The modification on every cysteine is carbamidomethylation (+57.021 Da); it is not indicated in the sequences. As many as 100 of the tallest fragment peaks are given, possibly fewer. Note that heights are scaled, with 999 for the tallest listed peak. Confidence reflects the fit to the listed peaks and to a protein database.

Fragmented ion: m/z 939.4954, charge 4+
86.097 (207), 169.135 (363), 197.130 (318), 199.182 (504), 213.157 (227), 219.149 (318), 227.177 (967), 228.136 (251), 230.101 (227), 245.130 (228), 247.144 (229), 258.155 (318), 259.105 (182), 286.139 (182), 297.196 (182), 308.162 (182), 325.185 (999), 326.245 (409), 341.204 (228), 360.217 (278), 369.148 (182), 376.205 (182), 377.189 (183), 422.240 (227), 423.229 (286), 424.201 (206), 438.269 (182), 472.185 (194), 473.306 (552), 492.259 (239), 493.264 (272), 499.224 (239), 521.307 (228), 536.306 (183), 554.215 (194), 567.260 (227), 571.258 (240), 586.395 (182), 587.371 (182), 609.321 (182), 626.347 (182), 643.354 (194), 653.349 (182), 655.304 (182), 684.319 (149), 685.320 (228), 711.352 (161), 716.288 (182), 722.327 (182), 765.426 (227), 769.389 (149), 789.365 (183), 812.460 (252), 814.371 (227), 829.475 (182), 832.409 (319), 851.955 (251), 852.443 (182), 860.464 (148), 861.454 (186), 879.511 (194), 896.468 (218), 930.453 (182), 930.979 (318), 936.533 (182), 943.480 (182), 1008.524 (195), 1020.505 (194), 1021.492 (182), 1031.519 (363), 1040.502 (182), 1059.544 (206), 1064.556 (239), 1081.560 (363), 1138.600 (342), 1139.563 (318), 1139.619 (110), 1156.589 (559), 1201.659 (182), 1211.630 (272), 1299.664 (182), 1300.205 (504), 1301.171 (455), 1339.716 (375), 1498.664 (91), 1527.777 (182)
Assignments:
y3 +FQ(deam)K 423.229
y4 +I 536.306
y6 +TQ 765.426
y9 +EGL 1064.556
y10 +F 1211.630
y11 +K 1339.716
y14 2+ +PEH 851.955
y16 2+ +SA 930.979
y19 2+ +TSI 1081.560
y23 2+ 1300.205
b2 +LI 227.177
b3 +V 326.245
b4 +F 473.306
b5 +L 586.395
b7 +NE 829.475
b7-NH3 812.460
b10-NH3 1139.619
a2 199.182
int(PVQ) 325.185
int(PVQL) 438.269
int(PEHK) 492.259
int(PVQLTS) 626.347
immonium L/I 86.097
Peptide: LIVFLNENNVPVQLTSISAPEHKFEGLTQIFQ(deam)K
Reliability: 65%
Other contenders: LIVFLNENNVPVQLTSISAPEHKFEGLTQ(deam)IFQK (confidence 20%); none of these (confidence 15%)
Protein: Bacterial non-heme ferritin (ftnA, P52093)
Protein positions: 57-89
Protein's organism: Helicobacter pylori

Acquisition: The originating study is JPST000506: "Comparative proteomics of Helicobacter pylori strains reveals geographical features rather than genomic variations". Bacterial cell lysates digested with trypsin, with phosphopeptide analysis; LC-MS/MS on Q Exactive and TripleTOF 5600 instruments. The sample: organism: Helicobacter pylori. Enzyme used for proteolysis: trypsin.